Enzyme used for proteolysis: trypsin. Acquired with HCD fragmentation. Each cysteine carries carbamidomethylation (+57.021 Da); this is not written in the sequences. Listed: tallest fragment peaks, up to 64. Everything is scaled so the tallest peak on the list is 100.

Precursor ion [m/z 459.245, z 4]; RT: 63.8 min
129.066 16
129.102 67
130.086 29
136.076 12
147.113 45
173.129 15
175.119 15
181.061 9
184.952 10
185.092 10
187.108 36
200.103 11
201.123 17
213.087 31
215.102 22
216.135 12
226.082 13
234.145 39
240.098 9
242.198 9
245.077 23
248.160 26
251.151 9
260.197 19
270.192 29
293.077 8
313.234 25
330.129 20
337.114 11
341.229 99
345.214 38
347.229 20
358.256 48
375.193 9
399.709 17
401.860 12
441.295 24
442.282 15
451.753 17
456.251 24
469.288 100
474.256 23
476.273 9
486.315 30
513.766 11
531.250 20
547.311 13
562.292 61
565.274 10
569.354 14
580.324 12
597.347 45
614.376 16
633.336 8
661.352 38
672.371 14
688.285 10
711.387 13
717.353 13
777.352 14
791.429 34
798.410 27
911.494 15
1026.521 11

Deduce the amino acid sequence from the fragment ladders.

The precursor appears at m/z 459.245 with charge 4+; its neutral mass is 1832.951 Da.

Reading from the C-terminal end, the y series starts at water plus a proton (19.018):
y1 147.113: +128.095 = K
y2 234.145: +87.032 = S
y3 347.229: +113.084 = L/I
y4 476.273: +129.044 = E
y5 547.311: +71.038 = A
y6 661.352: +114.041 = N
y7 798.410: +137.058 = H
y8 911.494: +113.084 = L/I
y9 1026.521: +115.027 = D
Step from the final y ion to the whole peptide (MH+): 807.44 = an open gap

b ladder from the N-terminus, baseline proton = 1.007:
b2 270.192: +269.185 = a gap that fits L/I + R (order open)
b3 341.229: +71.037 = A
b4 469.288: +128.059 = Q
b5 597.347: +128.059 = Q
b6 711.387: +114.040 = N

Given the precursor mass, the b ion at 711.387 and the y ion at 1026.521 break bonds that are 97.06 apart: P

So far the sequence reads (269.185 Da)AQQNPDLHNAELSK, with masses in place of the unread parts. I and L are not distinguished.

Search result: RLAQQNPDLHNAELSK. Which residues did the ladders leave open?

The gap of 269.185 is RL, calculated 269.185.
The whole peptide comes to 1832.949 Da, against 1832.951 measured.

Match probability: 99%
Fragment matches:
469.288,b4
341.229,b3
129.102,y1-H2O
562.292,y10++
597.347,b5
147.113,y1
234.145,y2
661.352,y6
213.087,internal-PD
130.086,y1-NH3
270.192,b2
798.410,y7
313.234,a3
441.295,a4
456.251,y8++
347.229,y3
201.123,internal-LS
399.709,y7++
911.494,y8
173.129,internal-LS-CO
569.354,a5
711.387,b6
547.311,y5
216.135,y2-H2O
580.324,b5-NH3
1026.521,y9
200.103,internal-AQ
513.766,y9++
185.092,internal-PD-CO
251.151,internal-LH
242.198,a2
375.193,y10+++
476.273,y4